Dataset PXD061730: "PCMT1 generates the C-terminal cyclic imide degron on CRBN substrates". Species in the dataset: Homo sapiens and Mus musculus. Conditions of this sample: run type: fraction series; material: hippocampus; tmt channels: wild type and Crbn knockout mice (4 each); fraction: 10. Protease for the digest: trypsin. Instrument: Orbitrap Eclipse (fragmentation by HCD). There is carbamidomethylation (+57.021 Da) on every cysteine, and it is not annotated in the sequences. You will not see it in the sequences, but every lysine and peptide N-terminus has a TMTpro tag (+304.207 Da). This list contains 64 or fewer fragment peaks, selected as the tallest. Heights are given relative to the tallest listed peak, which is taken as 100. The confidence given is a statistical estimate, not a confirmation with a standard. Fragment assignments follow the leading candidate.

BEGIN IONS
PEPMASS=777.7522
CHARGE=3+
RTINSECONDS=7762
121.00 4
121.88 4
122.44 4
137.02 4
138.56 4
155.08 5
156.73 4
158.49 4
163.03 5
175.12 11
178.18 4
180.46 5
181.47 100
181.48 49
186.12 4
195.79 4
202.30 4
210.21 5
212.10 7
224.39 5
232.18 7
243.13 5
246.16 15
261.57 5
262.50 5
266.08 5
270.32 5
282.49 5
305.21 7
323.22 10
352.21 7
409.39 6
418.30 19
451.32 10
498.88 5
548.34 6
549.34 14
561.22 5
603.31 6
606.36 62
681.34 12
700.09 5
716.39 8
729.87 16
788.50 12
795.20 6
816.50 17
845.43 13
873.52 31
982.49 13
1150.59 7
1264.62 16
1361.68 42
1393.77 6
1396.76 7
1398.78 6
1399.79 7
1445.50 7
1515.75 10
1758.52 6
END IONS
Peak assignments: 155.08 -> int GP | 175.12 -> y1 | 212.10 -> int PGG | 243.13 -> int EL | 246.16 -> y2 | 305.21 -> cleaved tag | 418.30 -> b1 | 549.34 -> b2 | 603.31 -> y5 | 606.36 -> b3 | 681.34 -> y13^2+ | 716.39 -> y6 | 729.87 -> y14^2+ | 788.50 -> a5 | 816.50 -> b5 | 845.43 -> y7 | 873.52 -> b6 | 982.49 -> y8 | 1150.59 -> y10 | 1264.62 -> y12 | 1361.68 -> y13 | 1515.75 -> y15
Proposed peptide: LMGPLGPPGGPAHELEVEAR [99%]
Chemical formula: C97[13C]7H168N26[15N]2O30S
Calculated mass: 2330.2377 Da
Precursor mass error: -1.3 ppm
Share of listed intensity explained: 51%
Backbone bonds with an ion: 14 of 19
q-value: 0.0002
Protein: Protocadherin-16 (Dchs1, E9PVD3)
Residues: 946-965
Organism: Mus musculus
Neutral mass: 2330.235 Da